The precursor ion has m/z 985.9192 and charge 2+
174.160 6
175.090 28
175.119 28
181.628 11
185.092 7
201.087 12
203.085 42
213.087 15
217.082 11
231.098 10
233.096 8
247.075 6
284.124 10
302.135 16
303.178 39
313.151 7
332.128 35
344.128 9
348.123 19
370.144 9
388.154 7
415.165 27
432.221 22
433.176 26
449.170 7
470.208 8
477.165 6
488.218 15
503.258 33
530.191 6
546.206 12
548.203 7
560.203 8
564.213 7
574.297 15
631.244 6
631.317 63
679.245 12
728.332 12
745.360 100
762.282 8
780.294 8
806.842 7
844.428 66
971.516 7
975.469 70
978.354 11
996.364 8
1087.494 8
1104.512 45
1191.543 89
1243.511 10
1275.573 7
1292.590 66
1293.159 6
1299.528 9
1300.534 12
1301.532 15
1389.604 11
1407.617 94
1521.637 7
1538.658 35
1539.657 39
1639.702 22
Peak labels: 745.360 (y7) | 1407.617 (y13) | 1191.543 (y11) | 975.469 (y9) | 844.428 (y8) | 1292.590 (y12) | 631.317 (y6) | 1104.512 (y10) | 203.085 (b2) | 1539.657 (y14 M+1) | 303.178 (y2) | 332.128 (b3) | 1538.658 (y14) | 503.258 (y4) | 175.119 (y1) | 175.090 (a2) | 415.165 (b4-H2O) | 433.176 (b4) | 432.221 (y3) | 1639.702 (y15) | 348.123 (internal TMD) | 302.135 (internal AET) | 574.297 (y5) | 213.087 (internal ET-H2O) | 201.087 (internal AE) | 679.245 (b6) | 546.206 (b5-H2O) | 728.332 (y7-NH3) | 1389.604 (y13-H2O) | 978.354 (b9-H2O) | 217.082 (internal DT) | 231.098 (internal ET) | 284.124 (internal AET-H2O) | 762.282 (b7-H2O) | 780.294 (b7) | 996.364 (b9) | 1087.494 (y10-NH3) | 233.096 (internal TM) | 1275.573 (y12-NH3) | 564.213 (b5) | 1521.637 (y14-NH3) | 449.170 (internal TMDT) | 477.165 (internal ETMD) | 247.075 (internal MD)
Proposed peptides:
#1 MAETMDTSEMVNGAAEQR - firm
Molecular formula: C76H127N23O32S3 | Theoretical neutral mass: 1969.8180 Da | Share of listed intensity explained: 88% | Bonds covered: 16 of 17

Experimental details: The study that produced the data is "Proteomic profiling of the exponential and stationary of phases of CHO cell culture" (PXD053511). Taxonomy: Cricetulus griseus. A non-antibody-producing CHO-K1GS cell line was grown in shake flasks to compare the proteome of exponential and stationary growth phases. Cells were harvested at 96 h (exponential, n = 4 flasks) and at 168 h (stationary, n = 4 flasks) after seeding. The sample: strain: CHO-K1GS (non-antibody producing); material: cell pellet; medium: CD FortiCHO with 4 mM L-glutamine; treatment: cycloheximide before harvest; dose: 100 µg/ml for 5 min; time: 96 h (exponential phase). The digest was prepared with trypsin. Measured on Orbitrap Eclipse (HCD).